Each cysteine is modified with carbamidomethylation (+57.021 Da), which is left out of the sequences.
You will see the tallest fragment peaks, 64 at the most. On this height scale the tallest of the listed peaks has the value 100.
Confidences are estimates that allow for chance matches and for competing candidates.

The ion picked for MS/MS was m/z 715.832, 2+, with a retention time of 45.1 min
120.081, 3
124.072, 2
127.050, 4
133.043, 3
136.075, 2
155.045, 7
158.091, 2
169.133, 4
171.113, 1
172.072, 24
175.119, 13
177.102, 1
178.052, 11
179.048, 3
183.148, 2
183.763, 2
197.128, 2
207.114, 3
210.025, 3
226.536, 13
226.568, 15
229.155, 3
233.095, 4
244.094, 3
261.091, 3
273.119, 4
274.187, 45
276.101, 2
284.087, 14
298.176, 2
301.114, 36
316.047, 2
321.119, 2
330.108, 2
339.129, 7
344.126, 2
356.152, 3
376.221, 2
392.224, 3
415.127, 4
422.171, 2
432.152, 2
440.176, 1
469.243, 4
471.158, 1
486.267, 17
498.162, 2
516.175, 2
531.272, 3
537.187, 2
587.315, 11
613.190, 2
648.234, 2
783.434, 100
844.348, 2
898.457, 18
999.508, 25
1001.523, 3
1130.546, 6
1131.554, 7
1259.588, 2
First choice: GNEMTDPVTPDVR (secure, 99%)
PTMs: none
Molecular formula: C58H95N17O23S
Monoisotopic mass: 1429.6507 Da
Explained intensity: 77%
Cleavages seen: 9 of 12
Source protein: Amidohydrolase (CBS1_09760, A0ABX5QU55)
Residues: 77-89
Taxon: Fervidobacterium changbaicum
Residues whose order the peaks leave open: G1-N2, P7-V8, P10-D11
Peaks accounted for: 783.43 is y7; 274.19 is y2; 301.11 is b3; 999.51 is y9; 172.07 is b2; 898.46 is y8; 486.27 is y4; 284.09 is b3-17; 175.12 is y1; 587.32 is y5; 1131.55 is y10 M+1; 155.05 is b2-17; 1130.55 is y10; 415.13 is b4-17; 233.10 is internal MT; 273.12 is a3; 169.13 is internal PV-28; 469.24 is y4-17; 392.22 is y7(2+); 244.09 is internal NE; 261.09 is internal EM; 298.18 is internal PVT; 648.23 is b6; 516.18 is b5-17; 1259.59 is y11; 197.13 is internal PV; 844.35 is b8; 158.09 is y1-17; 432.15 is b4

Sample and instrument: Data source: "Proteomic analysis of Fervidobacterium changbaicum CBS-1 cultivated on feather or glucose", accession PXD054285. The sample material stems from Fervidobacterium changbaicum. The sample: strain: CBS-1; genome: CP026721. Proteins were digested with trypsin. Analysis was carried out on Orbitrap Exploris 480.